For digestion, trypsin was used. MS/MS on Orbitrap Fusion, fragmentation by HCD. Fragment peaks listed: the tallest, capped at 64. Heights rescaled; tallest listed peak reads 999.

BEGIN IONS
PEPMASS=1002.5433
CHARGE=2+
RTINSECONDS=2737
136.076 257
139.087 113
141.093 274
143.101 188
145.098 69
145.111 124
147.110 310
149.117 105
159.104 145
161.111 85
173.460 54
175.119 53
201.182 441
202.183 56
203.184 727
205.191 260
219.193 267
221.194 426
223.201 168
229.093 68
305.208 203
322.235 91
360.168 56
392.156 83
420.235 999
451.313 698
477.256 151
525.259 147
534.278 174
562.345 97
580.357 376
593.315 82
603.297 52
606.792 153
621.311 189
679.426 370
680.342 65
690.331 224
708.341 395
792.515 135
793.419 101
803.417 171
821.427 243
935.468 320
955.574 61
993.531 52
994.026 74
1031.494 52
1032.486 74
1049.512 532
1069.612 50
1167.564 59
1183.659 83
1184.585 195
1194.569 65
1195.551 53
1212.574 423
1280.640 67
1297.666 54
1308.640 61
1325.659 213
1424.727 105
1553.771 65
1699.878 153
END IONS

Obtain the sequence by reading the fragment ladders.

Precursor m/z 1002.5433, charge 2+, neutral mass 2003.072 Da.

y ladder, read from the C-terminal end, beginning with water plus a proton (19.018):
y1 451.313: +432.295 = K(+304.21)
y2 580.357: +129.044 = E
y3 679.426: +99.069 = V
y4 792.515: +113.089 = L/I
y5 955.574: +163.059 = Y
y6 1069.612: +114.038 = N
y7 1183.659: +114.047 = N
Last y ion to whole peptide (MH+): 820.42 = an unread stretch

The b-ion series, read from the N-terminus, with a start of 1.007 (one proton):
b1 420.235: +419.228 = D with the terminal +304.21
b2 477.256: +57.021 = G
b3 534.278: +57.022 = G
b4 621.311: +87.033 = S
b5 708.341: +87.030 = S
b6 821.427: +113.086 = L/I
b7 935.468: +114.041 = N
b8 1049.512: +114.044 = N
b9 1212.574: +163.062 = Y
b10 1325.659: +113.085 = L/I
b11 1424.727: +99.068 = V
b12 1553.771: +129.044 = E
From the final b ion to the full peptide (MH+, water subtracted): 432.30 = K(+304.21)

The spectrum is assigned to (itraq8)-DGGSSINNYIVEK(itraq8), calculated mass 2003.078 Da. The ladders do not distinguish L from I.

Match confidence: 99%
Identified fragments: 136.076 = imm. Y | 229.093 = int(NN) | 392.156 = int(NNY) | 420.235 = b1 | 451.313 = y1 | 477.256 = b2 | 534.278 = b3 | 562.345 = y2-18 | 580.357 = y2 | 593.315 = a4 | 603.297 = b4-18 | 621.311 = b4 | 679.426 = y3 | 690.331 = b5-18 | 708.341 = b5 | 792.515 = y4 | 803.417 = b6-18 | 821.427 = b6 | 935.468 = b7 | 955.574 = y5 | 993.531 = parent-18^2+ | 994.026 = parent-17^2+ | 1031.494 = b8-18 | 1032.486 = b8-17 | 1049.512 = b8 | 1069.612 = y6 | 1183.659 = y7 | 1184.585 = a9 | 1194.569 = b9-18 | 1195.551 = b9-17 | 1212.574 = b9 | 1297.666 = a10 | 1308.640 = b10-17 | 1325.659 = b10 | 1424.727 = b11 | 1553.771 = b12